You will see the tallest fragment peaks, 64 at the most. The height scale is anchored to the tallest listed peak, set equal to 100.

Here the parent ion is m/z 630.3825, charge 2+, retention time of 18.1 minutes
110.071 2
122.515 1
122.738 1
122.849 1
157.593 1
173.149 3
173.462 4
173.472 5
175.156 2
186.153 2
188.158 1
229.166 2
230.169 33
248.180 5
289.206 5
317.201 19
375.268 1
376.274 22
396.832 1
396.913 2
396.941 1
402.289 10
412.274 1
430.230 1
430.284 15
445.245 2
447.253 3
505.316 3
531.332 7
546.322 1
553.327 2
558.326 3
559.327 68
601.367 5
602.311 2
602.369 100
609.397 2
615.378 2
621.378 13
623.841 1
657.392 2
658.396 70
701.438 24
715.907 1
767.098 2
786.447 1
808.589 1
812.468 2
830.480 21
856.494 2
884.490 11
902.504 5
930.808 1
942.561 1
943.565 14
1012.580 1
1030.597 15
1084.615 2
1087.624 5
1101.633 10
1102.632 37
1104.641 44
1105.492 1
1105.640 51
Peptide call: (+229.16)-SIEVPEK(+229.16) (0.99)
Mods: a TMT 6/10/11-plex tag on the N-terminus and a TMT 6/10/11-plex tag on K7; Calculated mass: 1258.7538 Da; Precursor mass error: -2.7 ppm; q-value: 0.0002; Protein: Putative SCP160 protein (CTHT_0044100, G0S906); Position in protein: 631-637; Order not fixed by the main ion series: none
Peak annotations:
110.071 2 ?
122.515 1 ?
122.738 1 ?
122.849 1 ?
157.593 1 ?
173.149 3 ?
173.462 4 ?
173.472 5 ?
175.156 2 ?
186.153 2 ?
188.158 1 ?
229.166 2 ?
230.169 33 tag ion
248.180 5 ?
289.206 5 a1
317.201 19 b1
375.268 1 ?
376.274 22 y1
396.832 1 ?
396.913 2 ?
396.941 1 ?
402.289 10 a2
412.274 1 b2-H2O
430.230 1 ?
430.284 15 b2
445.245 2 ?
447.253 3 ?
505.316 3 y2
531.332 7 a3
546.322 1 ?
553.327 2 ?
558.326 3 ?
559.327 68 b3
601.367 5 ?
602.311 2 ?
602.369 100 y3
609.397 2 ?
615.378 2 ?
621.378 13 p-H2O^2+
623.841 1 ?
657.392 2 ?
658.396 70 b4
701.438 24 y4
715.907 1 ?
767.098 2 ?
786.447 1 ?
808.589 1 ?
812.468 2 y5-H2O
830.480 21 y5
856.494 2 a6
884.490 11 b6
902.504 5 ?
930.808 1 ?
942.561 1 ?
943.565 14 y6
1012.580 1 ?
1030.597 15 ?
1084.615 2 ?
1087.624 5 ?
1101.633 10 ?
1102.632 37 ?
1104.641 44 ?
1105.492 1 ?
1105.640 51 ?

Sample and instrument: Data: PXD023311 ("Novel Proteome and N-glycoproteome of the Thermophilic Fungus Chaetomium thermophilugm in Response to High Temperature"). organism=Thermochaetoides thermophila. The sample: strain: CGMCC 3.17990; material: mycelium; medium: CCM medium; time: 3 days growth; temperature: 30, 50 and 55 °C mixed in one TMT set; fraction: 14. Proteins were digested with trypsin. Instrument: Q Exactive Plus (fragmentation by HCD).